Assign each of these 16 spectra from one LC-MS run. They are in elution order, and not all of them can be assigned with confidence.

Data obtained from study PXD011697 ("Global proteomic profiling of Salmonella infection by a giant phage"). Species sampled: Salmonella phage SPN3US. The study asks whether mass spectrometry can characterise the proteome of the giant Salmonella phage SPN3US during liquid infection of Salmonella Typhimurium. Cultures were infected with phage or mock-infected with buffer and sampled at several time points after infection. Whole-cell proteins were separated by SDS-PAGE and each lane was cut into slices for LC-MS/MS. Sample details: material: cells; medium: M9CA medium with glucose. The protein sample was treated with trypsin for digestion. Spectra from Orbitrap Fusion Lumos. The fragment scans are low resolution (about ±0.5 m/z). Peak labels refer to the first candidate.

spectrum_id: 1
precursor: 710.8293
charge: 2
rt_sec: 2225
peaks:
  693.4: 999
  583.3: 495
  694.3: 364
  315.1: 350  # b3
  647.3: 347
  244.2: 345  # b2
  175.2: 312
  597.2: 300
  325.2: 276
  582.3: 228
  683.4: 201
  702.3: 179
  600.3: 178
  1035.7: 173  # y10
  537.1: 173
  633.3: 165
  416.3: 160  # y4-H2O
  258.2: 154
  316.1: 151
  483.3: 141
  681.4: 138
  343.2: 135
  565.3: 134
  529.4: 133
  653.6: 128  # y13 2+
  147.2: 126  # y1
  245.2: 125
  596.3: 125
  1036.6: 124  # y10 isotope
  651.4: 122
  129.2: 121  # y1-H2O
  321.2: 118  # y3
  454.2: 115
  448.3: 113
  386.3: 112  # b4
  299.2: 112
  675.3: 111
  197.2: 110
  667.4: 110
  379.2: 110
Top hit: DQAAAQ[Deamidated]ESANLSSK
Confidence: very low, 25%
Could also be: DQAAAQESAN[Deamidated]LSSK, very low, 25%

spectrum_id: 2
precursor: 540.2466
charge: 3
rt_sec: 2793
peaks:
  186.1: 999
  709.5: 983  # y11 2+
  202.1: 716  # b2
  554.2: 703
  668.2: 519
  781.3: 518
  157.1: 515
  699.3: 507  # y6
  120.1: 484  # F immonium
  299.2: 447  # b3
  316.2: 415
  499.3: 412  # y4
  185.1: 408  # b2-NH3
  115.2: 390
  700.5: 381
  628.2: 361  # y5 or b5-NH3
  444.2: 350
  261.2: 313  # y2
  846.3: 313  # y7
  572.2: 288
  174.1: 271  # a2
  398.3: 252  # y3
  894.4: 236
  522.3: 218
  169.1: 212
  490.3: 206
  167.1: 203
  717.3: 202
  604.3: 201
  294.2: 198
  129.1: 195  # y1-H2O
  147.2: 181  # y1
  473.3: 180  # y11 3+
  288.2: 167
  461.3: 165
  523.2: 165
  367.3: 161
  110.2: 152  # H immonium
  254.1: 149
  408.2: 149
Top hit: SNPW[Dioxidation]QQFAETHNK
Confidence: high, 85%
Could also be: -
Mods: dioxidation on W4 | Bond coverage: 8 of 12 | Stretches of unproven order: S1-N2, W4-Q6, A8-E9

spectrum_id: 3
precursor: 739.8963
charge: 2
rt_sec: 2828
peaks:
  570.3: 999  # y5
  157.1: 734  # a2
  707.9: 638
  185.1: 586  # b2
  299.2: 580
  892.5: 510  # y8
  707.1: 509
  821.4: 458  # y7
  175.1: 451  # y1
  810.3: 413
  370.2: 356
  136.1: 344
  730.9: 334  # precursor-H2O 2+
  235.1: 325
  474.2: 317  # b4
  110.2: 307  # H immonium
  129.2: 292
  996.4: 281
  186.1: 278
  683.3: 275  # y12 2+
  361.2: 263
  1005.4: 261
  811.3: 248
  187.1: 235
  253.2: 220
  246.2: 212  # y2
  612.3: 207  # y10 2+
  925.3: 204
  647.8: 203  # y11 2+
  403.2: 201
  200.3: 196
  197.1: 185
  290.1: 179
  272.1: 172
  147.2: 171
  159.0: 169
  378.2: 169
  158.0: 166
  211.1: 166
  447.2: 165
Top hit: IAAW[Dioxidation]LANHPQVAR
Confidence: high, 90%
Could also be: -
Mods: dioxidation on W4 | Bond coverage: 9 of 12 | Stretches of unproven order: N7-H8, P9-V11

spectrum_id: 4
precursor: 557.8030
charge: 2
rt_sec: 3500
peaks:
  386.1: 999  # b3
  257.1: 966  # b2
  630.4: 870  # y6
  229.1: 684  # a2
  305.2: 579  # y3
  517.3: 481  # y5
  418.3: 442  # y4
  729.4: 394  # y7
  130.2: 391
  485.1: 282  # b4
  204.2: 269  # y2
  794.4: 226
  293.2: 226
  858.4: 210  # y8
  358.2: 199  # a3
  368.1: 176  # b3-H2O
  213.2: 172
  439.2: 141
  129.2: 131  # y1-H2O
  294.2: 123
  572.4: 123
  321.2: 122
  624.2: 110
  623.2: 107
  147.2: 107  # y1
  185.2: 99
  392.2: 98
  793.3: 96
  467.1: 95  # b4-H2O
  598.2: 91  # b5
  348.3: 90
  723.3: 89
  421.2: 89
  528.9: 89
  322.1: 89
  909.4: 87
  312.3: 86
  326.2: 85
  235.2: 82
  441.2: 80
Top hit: [Delta:H(2)C(2)]-DDEVIVLTGK
Confidence: moderate, 75%
Could also be: -

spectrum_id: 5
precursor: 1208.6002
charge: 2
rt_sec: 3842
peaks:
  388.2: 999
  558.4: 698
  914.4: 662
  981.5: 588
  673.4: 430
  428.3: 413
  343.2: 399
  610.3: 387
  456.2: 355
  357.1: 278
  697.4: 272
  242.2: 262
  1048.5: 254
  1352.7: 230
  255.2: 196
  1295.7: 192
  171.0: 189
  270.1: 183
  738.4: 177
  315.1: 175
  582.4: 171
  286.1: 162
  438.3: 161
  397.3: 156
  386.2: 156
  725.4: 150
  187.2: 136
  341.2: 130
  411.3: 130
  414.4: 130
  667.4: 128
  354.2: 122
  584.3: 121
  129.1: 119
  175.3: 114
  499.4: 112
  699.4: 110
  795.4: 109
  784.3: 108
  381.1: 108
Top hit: unidentified

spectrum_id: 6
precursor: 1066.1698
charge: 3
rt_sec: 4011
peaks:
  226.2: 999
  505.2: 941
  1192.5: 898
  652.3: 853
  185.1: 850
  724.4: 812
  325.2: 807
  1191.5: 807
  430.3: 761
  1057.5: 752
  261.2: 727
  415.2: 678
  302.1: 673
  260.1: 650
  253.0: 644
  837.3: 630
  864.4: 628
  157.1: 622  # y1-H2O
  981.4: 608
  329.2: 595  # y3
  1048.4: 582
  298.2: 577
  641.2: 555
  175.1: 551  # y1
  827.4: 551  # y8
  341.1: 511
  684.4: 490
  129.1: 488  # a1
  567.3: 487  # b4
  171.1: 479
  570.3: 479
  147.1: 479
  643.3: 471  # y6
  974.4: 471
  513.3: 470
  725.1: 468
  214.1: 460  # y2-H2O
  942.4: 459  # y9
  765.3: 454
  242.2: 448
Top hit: RSHWSEQQQSSDN[Deamidated]GSPTLEVDALSLNPGR
Confidence: low, 50%
Could also be: -

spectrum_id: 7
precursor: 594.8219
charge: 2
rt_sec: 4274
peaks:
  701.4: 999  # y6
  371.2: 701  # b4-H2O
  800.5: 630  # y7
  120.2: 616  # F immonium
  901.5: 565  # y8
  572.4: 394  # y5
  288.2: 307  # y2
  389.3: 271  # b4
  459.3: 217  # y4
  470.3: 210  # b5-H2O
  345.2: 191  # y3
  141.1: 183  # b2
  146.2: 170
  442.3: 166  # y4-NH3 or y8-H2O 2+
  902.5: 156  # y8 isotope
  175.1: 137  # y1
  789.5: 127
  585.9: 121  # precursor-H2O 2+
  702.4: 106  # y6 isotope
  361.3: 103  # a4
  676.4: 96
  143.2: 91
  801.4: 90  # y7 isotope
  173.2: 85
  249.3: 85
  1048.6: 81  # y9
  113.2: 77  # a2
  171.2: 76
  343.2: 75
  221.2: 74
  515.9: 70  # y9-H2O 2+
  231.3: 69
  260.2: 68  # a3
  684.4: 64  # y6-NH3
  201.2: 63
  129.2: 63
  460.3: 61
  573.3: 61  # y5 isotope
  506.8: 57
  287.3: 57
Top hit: [Delta:H(2)C(2)]-GGFTVELNGIR
Confidence: high, 90%
Could also be: -
Mods: an acetaldehyde adduct on the N-terminus | Bond coverage: 9 of 10 | Stretches of unproven order: G1-G2

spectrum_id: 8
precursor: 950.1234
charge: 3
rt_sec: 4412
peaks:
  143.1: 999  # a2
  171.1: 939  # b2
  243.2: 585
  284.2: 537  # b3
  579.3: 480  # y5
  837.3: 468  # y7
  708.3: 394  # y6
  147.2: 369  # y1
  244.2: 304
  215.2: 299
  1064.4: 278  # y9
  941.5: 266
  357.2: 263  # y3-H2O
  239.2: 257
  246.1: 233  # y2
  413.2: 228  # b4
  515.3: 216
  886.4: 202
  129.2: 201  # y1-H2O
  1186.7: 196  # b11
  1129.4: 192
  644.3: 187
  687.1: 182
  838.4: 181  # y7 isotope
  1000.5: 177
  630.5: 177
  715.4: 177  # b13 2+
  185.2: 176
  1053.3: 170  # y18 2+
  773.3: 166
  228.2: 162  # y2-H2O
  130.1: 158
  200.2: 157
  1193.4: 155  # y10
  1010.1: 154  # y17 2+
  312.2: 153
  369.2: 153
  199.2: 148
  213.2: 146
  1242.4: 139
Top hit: AVIESENSAERDQLLENLQ[Deamidated]EGM[Oxidation]EVK
Confidence: high, 90%
Could also be: AVIESENSAERDQLLEN[Deamidated]LQEGM[Oxidation]EVK, very low, 5%
Mods: deamidation on Q19 and oxidation on M22 | Bond coverage: 14 of 24 | Stretches of unproven order: A1-V2, S5-N7, A9-R11, D12-Q13, N17-L18, G21-E23

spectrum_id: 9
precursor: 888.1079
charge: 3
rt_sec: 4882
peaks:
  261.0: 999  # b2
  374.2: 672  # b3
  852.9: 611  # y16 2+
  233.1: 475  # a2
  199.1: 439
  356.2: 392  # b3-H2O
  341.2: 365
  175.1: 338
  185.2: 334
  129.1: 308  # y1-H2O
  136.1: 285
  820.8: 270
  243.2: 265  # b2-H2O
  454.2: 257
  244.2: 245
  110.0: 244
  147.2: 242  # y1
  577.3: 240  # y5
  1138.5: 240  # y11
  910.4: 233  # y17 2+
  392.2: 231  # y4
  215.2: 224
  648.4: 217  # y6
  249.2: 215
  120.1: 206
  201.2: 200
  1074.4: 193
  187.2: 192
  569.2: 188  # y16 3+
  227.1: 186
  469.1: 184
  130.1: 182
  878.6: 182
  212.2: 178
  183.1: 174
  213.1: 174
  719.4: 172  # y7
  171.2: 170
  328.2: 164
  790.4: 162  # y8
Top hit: EMLIADGIDPNELLNSM[Oxidation]AAAK[Carbamidomethyl]SGTK
Confidence: high, 90%
Could also be: -
Mods: oxidation on M17 and carbamidomethylation on K21 | Bond coverage: 11 of 24 | Stretches of unproven order: E1-M2, I4-I8, P10-L14, N15-M17, S22-T24

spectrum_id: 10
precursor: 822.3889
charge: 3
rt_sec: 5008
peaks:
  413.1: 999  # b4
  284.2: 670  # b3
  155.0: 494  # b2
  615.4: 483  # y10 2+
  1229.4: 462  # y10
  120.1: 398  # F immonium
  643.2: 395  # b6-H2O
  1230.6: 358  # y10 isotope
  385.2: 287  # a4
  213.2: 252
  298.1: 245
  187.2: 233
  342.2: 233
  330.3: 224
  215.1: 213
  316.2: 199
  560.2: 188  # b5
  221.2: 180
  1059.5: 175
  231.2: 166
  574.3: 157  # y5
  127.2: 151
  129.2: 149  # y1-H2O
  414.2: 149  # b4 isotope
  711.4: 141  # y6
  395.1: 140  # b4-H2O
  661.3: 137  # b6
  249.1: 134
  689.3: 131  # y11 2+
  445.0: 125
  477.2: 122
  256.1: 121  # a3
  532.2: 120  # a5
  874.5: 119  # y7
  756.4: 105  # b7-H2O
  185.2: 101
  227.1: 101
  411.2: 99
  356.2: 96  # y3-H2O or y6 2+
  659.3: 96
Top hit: [Delta:H(2)C(2)]-AGEEFTIDVTFPEEYHAENLK
Confidence: high, 90%
Could also be: -
Mods: an acetaldehyde adduct on the N-terminus | Bond coverage: 10 of 20 | Stretches of unproven order: A1-G2, I7-T10, P12-E14, A17-K21

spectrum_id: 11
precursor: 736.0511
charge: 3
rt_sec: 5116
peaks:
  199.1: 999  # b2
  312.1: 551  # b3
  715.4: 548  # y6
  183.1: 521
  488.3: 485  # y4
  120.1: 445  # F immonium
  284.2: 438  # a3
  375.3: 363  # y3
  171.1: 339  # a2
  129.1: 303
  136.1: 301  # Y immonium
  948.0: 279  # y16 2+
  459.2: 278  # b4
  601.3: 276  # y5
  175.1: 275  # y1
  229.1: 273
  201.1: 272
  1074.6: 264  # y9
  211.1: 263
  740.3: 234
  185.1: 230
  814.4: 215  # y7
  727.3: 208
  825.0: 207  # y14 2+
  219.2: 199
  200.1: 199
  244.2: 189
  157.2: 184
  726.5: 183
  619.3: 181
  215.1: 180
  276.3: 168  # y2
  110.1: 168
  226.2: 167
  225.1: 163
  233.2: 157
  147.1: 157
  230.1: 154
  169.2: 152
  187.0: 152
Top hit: [Delta:H(2)C(2)]-DGIFVEDKDSPYVNLIVTR
Confidence: high, 85%
Could also be: -
Mods: an acetaldehyde adduct on the N-terminus | Bond coverage: 12 of 18 | Stretches of unproven order: D1-G2, E6-S10, P11-Y12

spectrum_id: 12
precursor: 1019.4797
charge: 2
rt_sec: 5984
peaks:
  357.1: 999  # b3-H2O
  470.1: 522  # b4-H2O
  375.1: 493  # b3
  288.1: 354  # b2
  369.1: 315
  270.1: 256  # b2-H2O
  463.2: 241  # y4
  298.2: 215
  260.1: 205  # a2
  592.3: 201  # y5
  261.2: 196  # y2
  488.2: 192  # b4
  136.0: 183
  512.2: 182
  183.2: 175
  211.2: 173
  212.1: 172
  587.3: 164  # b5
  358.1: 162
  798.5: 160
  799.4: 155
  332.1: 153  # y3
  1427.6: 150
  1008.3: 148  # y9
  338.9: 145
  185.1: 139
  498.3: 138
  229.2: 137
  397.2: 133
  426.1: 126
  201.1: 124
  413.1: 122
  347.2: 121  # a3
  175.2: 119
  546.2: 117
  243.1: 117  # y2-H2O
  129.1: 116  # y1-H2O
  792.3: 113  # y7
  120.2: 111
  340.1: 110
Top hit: [Delta:H(2)C(2)]-NM[Oxidation]SIVENTVTDTVEMANK
Confidence: high, 90%
Could also be: -
Mods: an acetaldehyde adduct on the N-terminus and oxidation on M2 | Bond coverage: 10 of 17 | Stretches of unproven order: N1-M2, E6-V9, T10-D11, T12-V13, N17-K18

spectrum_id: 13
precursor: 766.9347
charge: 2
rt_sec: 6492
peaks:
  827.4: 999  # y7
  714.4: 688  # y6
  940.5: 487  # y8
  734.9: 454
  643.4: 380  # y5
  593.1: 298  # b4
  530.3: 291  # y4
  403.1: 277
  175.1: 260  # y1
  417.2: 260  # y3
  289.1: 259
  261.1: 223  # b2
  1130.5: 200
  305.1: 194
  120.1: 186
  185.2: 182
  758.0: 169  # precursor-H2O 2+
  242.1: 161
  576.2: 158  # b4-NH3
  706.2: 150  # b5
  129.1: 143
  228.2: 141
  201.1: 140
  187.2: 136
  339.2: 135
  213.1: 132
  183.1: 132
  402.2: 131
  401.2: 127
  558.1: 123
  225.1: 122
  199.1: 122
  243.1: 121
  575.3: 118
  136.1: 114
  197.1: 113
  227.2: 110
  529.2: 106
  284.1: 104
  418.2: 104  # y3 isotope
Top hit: M[Oxidation]LNW[Dioxidation]LLALINKR
Confidence: high, 90%
Could also be: -
Mods: oxidation on M1 and dioxidation on W4 | Bond coverage: 8 of 11 | Taxon: Salmonella phage | Stretches of unproven order: M1-L2, N3-W4, N10-K11

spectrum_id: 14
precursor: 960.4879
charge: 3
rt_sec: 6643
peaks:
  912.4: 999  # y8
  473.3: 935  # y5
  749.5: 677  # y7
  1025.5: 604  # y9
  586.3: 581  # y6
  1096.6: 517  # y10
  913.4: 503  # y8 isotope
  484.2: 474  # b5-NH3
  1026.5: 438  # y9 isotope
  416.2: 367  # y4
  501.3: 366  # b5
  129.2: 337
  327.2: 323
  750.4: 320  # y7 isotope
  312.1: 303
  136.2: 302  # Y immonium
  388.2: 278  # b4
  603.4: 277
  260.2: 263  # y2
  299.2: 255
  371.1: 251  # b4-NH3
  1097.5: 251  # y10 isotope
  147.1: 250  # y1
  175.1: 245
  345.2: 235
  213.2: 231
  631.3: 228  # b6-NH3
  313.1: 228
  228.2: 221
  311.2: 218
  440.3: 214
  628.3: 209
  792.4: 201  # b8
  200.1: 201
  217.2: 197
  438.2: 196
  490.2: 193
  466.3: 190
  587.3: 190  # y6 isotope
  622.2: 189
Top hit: N[Deamidated]GTNLFSGDKYAGLSEQALYYIGGVIK
Confidence: moderate, 80%
Could also be: NGTN[Deamidated]LFSGDKYAGLSEQALYYIGGVIK, very low, 10%

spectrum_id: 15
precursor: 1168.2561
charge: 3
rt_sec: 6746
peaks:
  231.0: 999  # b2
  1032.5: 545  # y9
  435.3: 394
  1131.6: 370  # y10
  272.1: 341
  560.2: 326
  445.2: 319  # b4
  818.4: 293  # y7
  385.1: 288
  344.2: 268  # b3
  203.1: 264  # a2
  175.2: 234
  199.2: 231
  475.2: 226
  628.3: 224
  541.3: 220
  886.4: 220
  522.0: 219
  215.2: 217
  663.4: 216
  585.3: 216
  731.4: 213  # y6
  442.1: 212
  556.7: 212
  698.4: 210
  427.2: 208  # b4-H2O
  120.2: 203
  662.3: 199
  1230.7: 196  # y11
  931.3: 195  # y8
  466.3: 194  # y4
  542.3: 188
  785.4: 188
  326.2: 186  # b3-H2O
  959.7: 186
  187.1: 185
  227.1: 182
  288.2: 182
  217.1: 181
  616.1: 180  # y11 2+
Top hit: TEITANSADINIEDLISQEDVVVTLSHQGYVK selected as M+1
Confidence: very low, 35%
Could also be: TEITAN[Deamidated]SADINIEDLISQENVVVTLSHQGYVK selected as M+1, very low, 20%; TEITANSADIN[Deamidated]IEDLISQENVVVTLSHQGYVK selected as M+1, very low, 15%; TEITANSADINIEDLISQEN[Deamidated]VVVTLSHQGYVK selected as M+1, very low, 15%

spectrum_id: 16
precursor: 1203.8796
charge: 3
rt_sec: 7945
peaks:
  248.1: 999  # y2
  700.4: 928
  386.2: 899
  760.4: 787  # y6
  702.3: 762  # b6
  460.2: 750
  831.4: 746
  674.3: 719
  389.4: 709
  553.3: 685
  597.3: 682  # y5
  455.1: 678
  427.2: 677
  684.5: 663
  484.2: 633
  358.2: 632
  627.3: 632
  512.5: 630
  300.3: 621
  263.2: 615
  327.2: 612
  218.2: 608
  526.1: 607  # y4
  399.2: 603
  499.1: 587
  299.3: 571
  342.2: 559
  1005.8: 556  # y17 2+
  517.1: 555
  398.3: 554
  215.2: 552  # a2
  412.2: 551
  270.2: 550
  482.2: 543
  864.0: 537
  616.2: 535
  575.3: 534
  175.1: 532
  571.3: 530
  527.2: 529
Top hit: EIEC[Carbamidomethyl]AVLGNDNPQASTC[Carbamidomethyl]GEIVLNSEFYAYDTK selected as M+2
Confidence: low, 55%
Could also be: -